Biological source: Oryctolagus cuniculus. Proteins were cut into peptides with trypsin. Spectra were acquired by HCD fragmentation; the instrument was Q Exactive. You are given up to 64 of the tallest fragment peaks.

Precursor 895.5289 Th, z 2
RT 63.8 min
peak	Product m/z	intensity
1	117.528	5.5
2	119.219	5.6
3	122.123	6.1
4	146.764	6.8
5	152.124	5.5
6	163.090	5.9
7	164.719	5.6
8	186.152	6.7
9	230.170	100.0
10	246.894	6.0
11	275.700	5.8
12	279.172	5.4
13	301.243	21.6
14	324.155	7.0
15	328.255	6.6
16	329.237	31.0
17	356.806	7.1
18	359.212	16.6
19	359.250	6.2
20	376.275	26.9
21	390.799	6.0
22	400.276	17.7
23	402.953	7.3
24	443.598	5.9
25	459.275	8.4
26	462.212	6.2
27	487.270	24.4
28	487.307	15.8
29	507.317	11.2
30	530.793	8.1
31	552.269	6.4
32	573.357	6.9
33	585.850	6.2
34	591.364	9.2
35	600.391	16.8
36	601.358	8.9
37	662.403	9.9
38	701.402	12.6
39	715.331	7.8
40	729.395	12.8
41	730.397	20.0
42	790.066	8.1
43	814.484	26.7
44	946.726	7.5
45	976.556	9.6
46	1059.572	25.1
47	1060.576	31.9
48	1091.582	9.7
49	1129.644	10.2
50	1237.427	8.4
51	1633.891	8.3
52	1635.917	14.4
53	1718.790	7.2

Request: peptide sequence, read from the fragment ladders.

Converting the precursor at m/z 895.5289 (2+) to neutral mass gives 1789.043 Da.

Start at 19.018 (water plus a proton) and follow the y series from the C-terminus:
y1 376.275: +357.257 = K(+229.16)
y3 591.364: +215.089 = possibly N + T, or Q + S (order not shown)
y4 662.403: +71.039 = A
y? 976.556: +314.153 = possibly Q + W (order not shown)
y? 1091.582: +115.026 = D
Subtract the last y ion from the whole peptide (MH+): 698.47 = a stretch of undetermined residues

b ladder, starting at 1.007 for a proton, read from the N-terminus:
b1 329.237: +328.230 = V with the terminal +229.16
b2 400.276: +71.039 = A
b3 487.307: +87.031 = S
b4 600.391: +113.084 = L/I
b6 814.484: +214.093 = possibly D + V (order not shown)

Across the two ladders, b 600.391 to the complement of y 1091.582: 99.08 = V

From these steps alone: [+229.1629]-VASLVD{314.153}A{215.089}K[+229.1629]. Each L may be isoleucine.

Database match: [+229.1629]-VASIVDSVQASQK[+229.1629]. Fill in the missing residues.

314.153: SVQ, 314.159 by calculation
215.089: SQ, 215.091 by calculation
The whole peptide comes to 1789.035 Da, against 1789.043 measured.

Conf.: 0.99
Annotated peaks: [(230.17, "tag ion"), (301.24, "a1"), (329.24, "b1"), (359.25, "y1-NH3"), (376.28, "y1"), (400.28, "b2"), (487.31, "b3"), (573.36, "y3-H2O"), (591.36, "y3"), (600.39, "b4"), (662.40, "y4"), (814.48, "b6"), (976.56, "y7"), (1091.58, "y8")]